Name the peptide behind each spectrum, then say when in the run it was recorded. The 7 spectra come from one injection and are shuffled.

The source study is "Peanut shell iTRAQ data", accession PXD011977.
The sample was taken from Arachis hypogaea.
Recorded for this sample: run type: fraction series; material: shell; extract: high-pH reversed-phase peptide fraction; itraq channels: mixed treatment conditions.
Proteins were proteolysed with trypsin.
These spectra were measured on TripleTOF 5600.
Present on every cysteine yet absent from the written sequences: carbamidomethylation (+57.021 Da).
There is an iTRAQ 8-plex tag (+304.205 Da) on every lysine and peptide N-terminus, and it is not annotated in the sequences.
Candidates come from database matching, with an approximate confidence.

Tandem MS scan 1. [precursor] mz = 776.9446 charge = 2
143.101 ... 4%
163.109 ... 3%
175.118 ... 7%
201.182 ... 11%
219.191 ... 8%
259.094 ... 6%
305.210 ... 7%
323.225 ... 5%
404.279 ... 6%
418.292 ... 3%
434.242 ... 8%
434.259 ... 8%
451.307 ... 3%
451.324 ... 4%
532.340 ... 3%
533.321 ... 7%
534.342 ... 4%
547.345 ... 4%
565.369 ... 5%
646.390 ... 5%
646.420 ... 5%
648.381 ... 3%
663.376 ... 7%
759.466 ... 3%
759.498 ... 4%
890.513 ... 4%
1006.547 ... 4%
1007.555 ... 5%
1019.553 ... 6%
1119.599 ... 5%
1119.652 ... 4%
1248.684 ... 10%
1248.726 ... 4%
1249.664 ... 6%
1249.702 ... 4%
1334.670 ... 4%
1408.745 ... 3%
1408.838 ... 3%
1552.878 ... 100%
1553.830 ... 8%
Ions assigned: 175.118 y1+, 305.210 cleaved tag, 434.259 b1+, 534.342 y4+, 547.345 b2+, 648.381 b3+, 663.376 y5+, 890.513 b5+, 1006.547 y8+, 1019.553 b6+, 1119.652 y9+, 1552.878 precursor+
Call: EITLEEFLVR
Chance of being right: 0.99
Next best: none close
Elution time: 45.3 minutes

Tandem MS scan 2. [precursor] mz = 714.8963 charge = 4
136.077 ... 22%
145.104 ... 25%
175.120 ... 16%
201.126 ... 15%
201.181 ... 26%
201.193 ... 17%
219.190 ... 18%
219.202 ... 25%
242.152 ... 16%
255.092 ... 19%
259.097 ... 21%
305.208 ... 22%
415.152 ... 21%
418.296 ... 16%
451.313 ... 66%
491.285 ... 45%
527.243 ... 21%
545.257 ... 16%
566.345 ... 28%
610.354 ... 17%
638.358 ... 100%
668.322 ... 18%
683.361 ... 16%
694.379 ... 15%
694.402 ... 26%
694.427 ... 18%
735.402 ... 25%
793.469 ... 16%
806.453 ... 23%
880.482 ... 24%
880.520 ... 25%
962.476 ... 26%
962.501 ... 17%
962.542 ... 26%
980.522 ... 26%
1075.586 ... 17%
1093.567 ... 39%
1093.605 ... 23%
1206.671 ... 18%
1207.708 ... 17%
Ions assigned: 242.152 internal LQ, 451.313 y1+, 491.285 b1+, 566.345 y2+, 610.354 a2+, 638.358 b2+, 694.402 y3+, 735.402 b3+, 793.469 y4+, 806.453 b4+, 880.520 y5+, 962.501 b6-H2O+, 980.522 b6+, 1075.586 b7-H2O+, 1093.605 b7+, 1206.671 b8+
Call: WFPASSLILQSTDLLSVQDK
Chance of being right: 0.99
Next best: none close
Elution time: 57.4 minutes

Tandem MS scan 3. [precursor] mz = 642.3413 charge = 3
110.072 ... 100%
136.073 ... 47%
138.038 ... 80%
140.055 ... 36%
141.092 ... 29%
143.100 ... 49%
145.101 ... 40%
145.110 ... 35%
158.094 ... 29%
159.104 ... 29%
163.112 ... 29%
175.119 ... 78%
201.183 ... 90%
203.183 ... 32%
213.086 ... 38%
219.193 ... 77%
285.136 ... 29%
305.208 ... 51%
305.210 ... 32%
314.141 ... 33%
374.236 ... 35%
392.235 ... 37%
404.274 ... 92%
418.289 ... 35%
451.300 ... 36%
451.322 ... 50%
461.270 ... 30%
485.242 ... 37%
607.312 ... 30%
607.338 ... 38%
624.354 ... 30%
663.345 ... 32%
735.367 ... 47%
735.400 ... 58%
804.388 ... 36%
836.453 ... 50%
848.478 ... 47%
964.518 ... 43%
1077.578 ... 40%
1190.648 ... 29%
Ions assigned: 110.072 immonium H, 136.073 immonium Y, 158.094 y1-NH3+, 175.119 y1+, 305.210 cleaved tag, 461.270 b2-H2O+, 485.242 y3+, 607.338 b3+, 735.400 b4+, 836.453 y6+, 848.478 b5+, 964.518 y7+, 1077.578 y8+, 1190.648 b8+
Call: SSQQLLQTLHFYR
Chance of being right: 0.99
Next best: none close
Elution time: 30.1 minutes

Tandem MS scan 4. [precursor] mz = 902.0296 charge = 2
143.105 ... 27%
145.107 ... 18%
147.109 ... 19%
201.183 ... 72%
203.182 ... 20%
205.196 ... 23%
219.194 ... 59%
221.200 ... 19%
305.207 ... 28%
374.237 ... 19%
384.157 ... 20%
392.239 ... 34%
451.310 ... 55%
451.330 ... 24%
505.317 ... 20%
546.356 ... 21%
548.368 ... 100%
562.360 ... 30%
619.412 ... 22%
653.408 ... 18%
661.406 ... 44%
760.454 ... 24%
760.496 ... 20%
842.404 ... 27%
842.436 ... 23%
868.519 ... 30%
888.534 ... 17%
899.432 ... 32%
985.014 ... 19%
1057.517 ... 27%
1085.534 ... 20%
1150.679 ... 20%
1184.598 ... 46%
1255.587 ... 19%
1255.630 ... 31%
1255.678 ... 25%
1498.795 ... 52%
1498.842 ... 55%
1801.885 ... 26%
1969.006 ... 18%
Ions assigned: 305.207 cleaved tag, 392.239 b1+, 451.310 y1+, 505.317 b2+, 562.360 b3+, 653.408 y3+, 661.406 b4+, 760.496 b5+, 888.534 b6+
Call: SLGVVQFDTTK
Chance of being right: 0.99
Next best: none close
Elution time: 20.9 minutes

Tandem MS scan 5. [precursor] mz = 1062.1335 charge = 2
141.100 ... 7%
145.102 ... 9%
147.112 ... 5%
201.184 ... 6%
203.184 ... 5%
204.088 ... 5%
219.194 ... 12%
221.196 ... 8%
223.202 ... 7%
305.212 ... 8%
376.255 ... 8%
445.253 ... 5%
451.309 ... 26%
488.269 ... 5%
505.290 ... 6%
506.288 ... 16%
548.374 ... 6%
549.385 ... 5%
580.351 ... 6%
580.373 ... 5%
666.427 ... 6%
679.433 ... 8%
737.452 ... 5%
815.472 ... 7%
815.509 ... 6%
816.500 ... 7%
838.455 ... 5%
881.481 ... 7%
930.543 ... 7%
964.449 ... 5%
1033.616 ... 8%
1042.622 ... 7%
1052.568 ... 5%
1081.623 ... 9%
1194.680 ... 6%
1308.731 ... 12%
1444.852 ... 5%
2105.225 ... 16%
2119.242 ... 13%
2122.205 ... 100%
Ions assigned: 305.212 cleaved tag, 488.269 b2-H2O+, 506.288 b2+, 580.351 y2+, 679.433 y3+, 815.509 b5+, 881.481 y5+, 1042.622 b7+, 1081.623 y7+, 1194.680 y8+, 1308.731 y9+
Call: SNPLVNISLSDVEK
Chance of being right: 0.99
Next best: none close
Elution time: 31.4 minutes

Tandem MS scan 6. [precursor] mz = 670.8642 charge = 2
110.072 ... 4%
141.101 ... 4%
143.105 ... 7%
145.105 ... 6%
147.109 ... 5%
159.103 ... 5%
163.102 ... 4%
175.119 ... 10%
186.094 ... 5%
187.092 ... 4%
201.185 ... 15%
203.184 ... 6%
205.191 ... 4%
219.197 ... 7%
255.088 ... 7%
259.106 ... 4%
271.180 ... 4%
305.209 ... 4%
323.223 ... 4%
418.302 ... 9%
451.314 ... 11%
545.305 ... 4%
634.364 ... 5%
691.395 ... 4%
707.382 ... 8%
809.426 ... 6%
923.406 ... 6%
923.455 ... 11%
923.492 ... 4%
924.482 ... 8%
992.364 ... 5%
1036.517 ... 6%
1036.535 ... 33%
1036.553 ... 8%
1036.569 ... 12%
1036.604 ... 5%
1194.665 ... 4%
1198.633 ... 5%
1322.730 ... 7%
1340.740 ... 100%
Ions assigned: 175.119 y1+, 271.180 y2-NH3+, 418.302 b1+, 634.364 b3+, 691.395 b4+, 707.382 y6+, 923.455 y8+, 1036.517 b7-NH3+, 1340.740 precursor+
Call: LSEGNFTLR
Chance of being right: 0.98
Next best: none close
Elution time: 19.6 minutes

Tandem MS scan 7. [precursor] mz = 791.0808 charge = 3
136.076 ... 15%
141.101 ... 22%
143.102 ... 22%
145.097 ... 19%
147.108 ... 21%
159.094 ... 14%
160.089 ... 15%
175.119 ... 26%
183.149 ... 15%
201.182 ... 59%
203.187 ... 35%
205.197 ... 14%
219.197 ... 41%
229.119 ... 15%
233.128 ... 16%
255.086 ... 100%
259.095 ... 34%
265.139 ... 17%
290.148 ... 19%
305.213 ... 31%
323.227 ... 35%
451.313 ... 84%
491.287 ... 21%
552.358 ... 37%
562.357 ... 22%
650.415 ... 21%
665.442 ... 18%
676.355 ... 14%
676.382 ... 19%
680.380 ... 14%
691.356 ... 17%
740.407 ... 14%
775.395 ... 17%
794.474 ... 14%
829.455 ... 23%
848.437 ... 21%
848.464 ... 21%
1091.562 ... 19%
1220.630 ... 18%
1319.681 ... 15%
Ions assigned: 159.094 immonium W, 305.213 cleaved tag, 451.313 y1+, 491.287 b1+, 552.358 y2+, 665.442 y3+, 676.382 b3+, 848.437 y12++, 848.464 b5+, 1091.562 b7+
Call: WANATNEEVEEELTK
Chance of being right: 0.99
Next best: none close
Elution time: 30.3 minutes